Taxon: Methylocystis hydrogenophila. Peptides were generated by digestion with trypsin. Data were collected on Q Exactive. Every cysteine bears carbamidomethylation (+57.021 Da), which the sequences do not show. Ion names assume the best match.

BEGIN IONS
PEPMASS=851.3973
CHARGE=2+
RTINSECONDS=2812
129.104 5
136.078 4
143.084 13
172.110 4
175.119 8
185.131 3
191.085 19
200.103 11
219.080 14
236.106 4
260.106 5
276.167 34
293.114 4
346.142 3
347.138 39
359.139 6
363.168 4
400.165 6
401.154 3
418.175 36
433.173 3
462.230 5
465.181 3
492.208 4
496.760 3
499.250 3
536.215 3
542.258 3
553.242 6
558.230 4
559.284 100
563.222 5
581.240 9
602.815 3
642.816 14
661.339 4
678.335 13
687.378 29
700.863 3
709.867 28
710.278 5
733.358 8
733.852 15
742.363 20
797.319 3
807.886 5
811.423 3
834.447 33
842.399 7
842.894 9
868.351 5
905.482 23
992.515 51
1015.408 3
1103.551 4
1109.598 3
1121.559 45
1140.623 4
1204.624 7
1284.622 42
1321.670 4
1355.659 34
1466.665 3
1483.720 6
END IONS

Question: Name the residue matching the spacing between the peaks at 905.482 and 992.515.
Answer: The gap amounts to 87.033; the matching residue is serine (S) at residue mass 87.032.

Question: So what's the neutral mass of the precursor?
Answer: 1700.780 Da; that is (m/z − 1.00728) times 2.

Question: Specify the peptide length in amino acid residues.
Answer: Number of residues: 15.

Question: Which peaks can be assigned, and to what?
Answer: 175.119 -> y1+; 276.167 -> y2+; 462.230 -> y4+; 559.284 -> y5+; 687.378 -> y6+; 834.447 -> y7+; 905.482 -> y8+; 992.515 -> y9+; 496.760 -> y9++; 1121.559 -> y10+; 1284.622 -> y11+; 642.816 -> y11++; 1355.659 -> y12+; 678.335 -> y12++; 1483.720 -> y13+; 742.363 -> y13++; 807.886 -> y14++; 219.080 -> b2+; 347.138 -> b3+; 418.175 -> b4+; 581.240 -> b5+; 710.278 -> b6+; 797.319 -> b7+; 868.351 -> b8+; 542.258 -> y5-NH3+; 1103.551 -> y10-H2O+; 733.358 -> y13-H2O++; 733.852 -> y13-NH3++; 400.165 -> b4-H2O+; 191.085 -> a2+; 553.242 -> a5+; 842.399 -> prec-H2O++; 200.103 -> internal QA; 260.106 -> internal MQ; 293.114 -> internal YE; 363.168 -> internal QAY; 492.208 -> internal QAYE; 136.078 -> immonium Y; 842.894 -> prec-H2O++ isotope

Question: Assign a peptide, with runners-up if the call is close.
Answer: SMQAYESAFKPGETR, very strong, 99%

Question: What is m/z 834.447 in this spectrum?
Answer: The identity of the m/z 834.447 peak is y7+: the last 7 residues (FKPGETR), charge 1+.

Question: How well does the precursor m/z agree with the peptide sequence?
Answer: The theoretical value, m/z 851.3987, yields a relative error of -1.6 ppm.

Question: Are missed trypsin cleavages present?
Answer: None present.

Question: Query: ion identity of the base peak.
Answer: The peak at m/z 559.284 is the ion y5+, which here means the last 5 residues (PGETR), charge 1+.